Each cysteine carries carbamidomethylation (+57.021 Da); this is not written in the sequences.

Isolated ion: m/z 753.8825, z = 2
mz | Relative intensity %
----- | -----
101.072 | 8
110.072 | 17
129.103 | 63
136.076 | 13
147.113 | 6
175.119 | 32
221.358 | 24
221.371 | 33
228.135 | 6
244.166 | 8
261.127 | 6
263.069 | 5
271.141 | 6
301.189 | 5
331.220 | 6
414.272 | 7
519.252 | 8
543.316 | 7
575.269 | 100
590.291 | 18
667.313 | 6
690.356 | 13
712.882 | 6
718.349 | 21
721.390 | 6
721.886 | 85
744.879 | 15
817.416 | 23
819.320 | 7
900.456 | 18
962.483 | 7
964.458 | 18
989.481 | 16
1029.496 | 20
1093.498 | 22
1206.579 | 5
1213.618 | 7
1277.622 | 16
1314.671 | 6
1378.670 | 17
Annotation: 175.119 = y1 | 519.252 = y5 | 590.291 = y6 | 718.349 = y7 | 817.416 = y8 | 964.458 = y9 | 1093.498 = y10 | 1206.579 = y11 | 1277.622 = y12 | 1378.670 = y13 | 301.189 = b3 | 414.272 = b4 | 543.316 = b5 | 690.356 = b6 | 1029.496 = y10-CH4SO | 1213.618 = y12-CH4SO | 1314.671 = y13-CH4SO | 900.456 = b8-NH3 | 721.886 = precursor-CH4SO 2+ | 744.879 = precursor-H2O 2+ | 271.141 = internal QAA | 101.072 = Q immonium
Best candidate: KTALEM(ox)VQAAGTDR
Probability: 0.99
Chemical formula: C61H107N19O23S
Monoisotopic mass: 1505.7508 Da
Precursor error: -0.2 ppm
Explained intensity: 53%
Bonds covered: 10 of 13
From protein: DNA-directed RNA polymerases I and III subunit RPAC2 (POLR1D, P0DPB6)
Position in protein: 24-37
Organism: Homo sapiens
Precursor neutral mass: 1505.750 Da

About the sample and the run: The material is from Homo sapiens. Sample details: material: bladder tissue; method: LC-MS/MS, Q Exactive HF. Proteins were digested with trypsin. The spectra were recorded with HCD fragmentation.